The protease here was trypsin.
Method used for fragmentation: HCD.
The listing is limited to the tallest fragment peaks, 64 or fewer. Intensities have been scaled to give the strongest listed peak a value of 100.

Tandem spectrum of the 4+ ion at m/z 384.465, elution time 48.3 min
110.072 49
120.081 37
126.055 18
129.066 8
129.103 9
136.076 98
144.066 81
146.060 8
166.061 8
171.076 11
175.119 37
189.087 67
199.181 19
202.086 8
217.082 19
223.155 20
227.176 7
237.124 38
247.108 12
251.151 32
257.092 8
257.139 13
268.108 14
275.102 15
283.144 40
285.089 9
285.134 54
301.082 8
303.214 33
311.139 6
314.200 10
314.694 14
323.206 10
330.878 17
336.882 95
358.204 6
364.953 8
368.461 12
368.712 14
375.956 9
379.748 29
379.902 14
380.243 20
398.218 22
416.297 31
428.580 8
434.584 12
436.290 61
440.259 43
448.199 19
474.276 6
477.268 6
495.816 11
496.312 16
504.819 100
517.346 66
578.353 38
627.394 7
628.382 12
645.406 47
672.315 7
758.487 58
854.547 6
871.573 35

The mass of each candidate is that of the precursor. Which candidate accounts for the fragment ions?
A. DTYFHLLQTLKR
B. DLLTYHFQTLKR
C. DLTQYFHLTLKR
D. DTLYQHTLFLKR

Choice A (DTYFHLLQTLKR). The number of matched b and y ions is 15 for A, 6 for B, 4 for C and 5 for D.

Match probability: 99%
Fragment ions: [(110.072, "Imm-H"), (120.081, "Imm-F"), (136.076, "Imm-Y"), (175.119, "y1"), (189.087, "a2"), (199.181, "internal LL-CO"), (217.082, "b2"), (223.155, "internal HL-CO"), (227.176, "internal LL"), (251.151, "internal HL"), (257.139, "internal FH-CO"), (283.144, "internal YF-CO"), (285.134, "internal FH"), (303.214, "y2"), (311.139, "internal YF"), (314.200, "y5-H2O++"), (314.694, "y5-NH3++"), (323.206, "y5++"), (336.882, "y8+++"), (379.748, "y6++"), (398.218, "internal FHL"), (416.297, "y3"), (436.290, "y7++"), (440.259, "y10+++"), (448.199, "internal YFH"), (495.816, "y8-H2O++"), (504.819, "y8++"), (517.346, "y4"), (578.353, "y9++"), (627.394, "y5-H2O"), (628.382, "y5-NH3"), (645.406, "y5"), (758.487, "y6"), (854.547, "y7-NH3"), (871.573, "y7")]